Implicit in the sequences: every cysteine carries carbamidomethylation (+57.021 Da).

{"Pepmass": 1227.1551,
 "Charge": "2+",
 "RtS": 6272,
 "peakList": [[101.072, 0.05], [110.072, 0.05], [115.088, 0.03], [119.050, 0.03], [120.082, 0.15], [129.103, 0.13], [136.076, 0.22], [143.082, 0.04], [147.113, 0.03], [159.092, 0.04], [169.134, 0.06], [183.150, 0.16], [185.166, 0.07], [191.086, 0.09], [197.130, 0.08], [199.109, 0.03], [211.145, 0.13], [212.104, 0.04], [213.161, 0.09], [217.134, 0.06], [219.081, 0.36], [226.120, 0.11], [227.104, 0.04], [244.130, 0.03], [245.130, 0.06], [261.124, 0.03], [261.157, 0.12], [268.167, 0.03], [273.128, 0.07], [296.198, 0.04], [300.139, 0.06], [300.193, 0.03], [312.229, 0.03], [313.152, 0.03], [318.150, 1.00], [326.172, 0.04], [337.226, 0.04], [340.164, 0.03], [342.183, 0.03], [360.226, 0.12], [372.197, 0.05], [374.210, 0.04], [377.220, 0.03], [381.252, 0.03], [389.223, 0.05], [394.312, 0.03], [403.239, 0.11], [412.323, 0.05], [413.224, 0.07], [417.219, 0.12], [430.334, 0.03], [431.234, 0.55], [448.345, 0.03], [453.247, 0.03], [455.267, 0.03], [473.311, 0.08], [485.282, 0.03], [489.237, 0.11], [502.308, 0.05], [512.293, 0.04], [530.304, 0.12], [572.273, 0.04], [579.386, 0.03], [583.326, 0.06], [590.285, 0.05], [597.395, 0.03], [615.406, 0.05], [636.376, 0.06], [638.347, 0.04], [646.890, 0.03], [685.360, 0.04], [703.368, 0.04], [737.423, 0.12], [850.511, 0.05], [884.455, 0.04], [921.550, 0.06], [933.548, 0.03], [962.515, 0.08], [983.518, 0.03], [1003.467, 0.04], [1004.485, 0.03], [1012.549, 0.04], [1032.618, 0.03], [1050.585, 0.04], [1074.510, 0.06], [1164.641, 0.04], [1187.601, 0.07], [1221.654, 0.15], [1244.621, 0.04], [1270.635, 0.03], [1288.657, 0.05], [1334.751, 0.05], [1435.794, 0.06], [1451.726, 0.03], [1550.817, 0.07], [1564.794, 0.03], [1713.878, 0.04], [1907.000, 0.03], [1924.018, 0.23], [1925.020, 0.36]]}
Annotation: 147.11 y1, 261.16 y2, 360.23 y3, 473.31 y4, 636.38 y5, 737.42 y6, 850.51 y7, 921.55 y8, 1050.59 y9, 1164.64 y10, 1221.65 y11, 1435.79 y13, 1550.82 y14, 1713.88 y15, 1924.02 y17, 962.52 y17 2+, 219.08 b2, 318.15 b3, 431.23 b4, 530.30 b5, 129.10 y1-H2O, 244.13 y2-NH3, 1907.00 y17-NH3, 300.14 b3-H2O, 413.22 b4-H2O, 512.29 b5-H2O, 191.09 a2, 403.24 a4, 502.31 a5, 169.13 int VP-CO, 183.15 int PL-CO, 185.17 int VI-CO, 197.13 int VP, 211.15 int PL, 213.16 int VI, 312.23 int VIV, 374.21 int PLY, 489.24 int PLYD, 590.29 int PLYDT, 703.37 int PLYDTL, 136.08 Y immonium, 1925.02 y17 isotope
Plausible peptides:
1) SMVIVPLYDTLGNEAITYIVNK 99%
Calculated mass: 2452.2923 Da
Error: +1.3 ppm
Matched intensity: 68%
Protein match: Long-chain-fatty-acid--CoA ligase 1 (ACSL1, P33121)
Organism: Homo sapiens
Measured neutral mass: 2452.296 Da

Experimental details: Species sampled: Homo sapiens. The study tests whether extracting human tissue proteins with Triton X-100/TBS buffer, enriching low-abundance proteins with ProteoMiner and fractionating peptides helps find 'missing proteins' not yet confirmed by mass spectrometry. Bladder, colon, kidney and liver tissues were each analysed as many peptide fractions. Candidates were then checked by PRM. Sample conditions: material: kidney tissue; method: LC-MS/MS, Q Exactive HF. Acquired with HCD fragmentation.